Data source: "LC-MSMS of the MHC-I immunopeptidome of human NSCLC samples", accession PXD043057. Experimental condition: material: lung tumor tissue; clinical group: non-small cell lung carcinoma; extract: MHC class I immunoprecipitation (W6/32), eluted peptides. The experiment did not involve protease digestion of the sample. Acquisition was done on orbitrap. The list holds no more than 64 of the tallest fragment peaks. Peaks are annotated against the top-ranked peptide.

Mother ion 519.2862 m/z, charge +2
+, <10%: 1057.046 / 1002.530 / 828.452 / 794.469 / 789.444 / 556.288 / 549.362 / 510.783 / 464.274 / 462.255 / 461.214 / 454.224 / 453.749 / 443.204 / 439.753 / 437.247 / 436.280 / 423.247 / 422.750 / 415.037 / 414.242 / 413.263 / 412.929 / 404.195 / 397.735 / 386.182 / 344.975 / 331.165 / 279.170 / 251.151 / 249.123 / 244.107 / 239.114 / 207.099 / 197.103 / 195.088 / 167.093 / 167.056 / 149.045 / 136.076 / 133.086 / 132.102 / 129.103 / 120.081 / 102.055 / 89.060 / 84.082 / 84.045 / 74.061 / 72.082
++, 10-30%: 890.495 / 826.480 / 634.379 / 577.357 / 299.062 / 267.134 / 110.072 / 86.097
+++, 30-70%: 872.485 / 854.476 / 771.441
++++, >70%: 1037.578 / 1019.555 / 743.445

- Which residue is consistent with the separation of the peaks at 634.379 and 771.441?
  Observed 137.062, residue mass 137.059, matched to histidine (H).

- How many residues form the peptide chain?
  9 amino acid residues.

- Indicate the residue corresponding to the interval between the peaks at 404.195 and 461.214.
  A residue mass of 57.021, that of glycine (G), matches the observed gap of 57.019.

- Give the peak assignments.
  74.061 [Imm-T] | 86.097 [Imm-L/I] | 110.072 [Imm-H] | 120.081 [Imm-F] | 197.103 [b2-NH3] | 249.123 [y2-H2O] | 267.134 [y2] | 386.182 [y3-H2O] | 404.195 [y3] | 436.280 [a4] | 443.204 [y4-H2O] | 461.214 [y4] | 464.274 [b4] | 549.362 [a5] | 556.288 [y5-H2O] | 577.357 [b5] | 634.379 [b6] | 743.445 [a7] | 771.441 [b7] | 854.476 [b8-H2O] | 872.485 [b8]

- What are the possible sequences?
  GRLHLGHTF
Match confidence: very high

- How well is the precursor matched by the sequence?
  Using the theoretical m/z of 519.2856, one obtains an error of +1.2 ppm.

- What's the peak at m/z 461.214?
  m/z 461.214 is assigned as y4, that is, the last 4 residues (GHTF), charge 1+.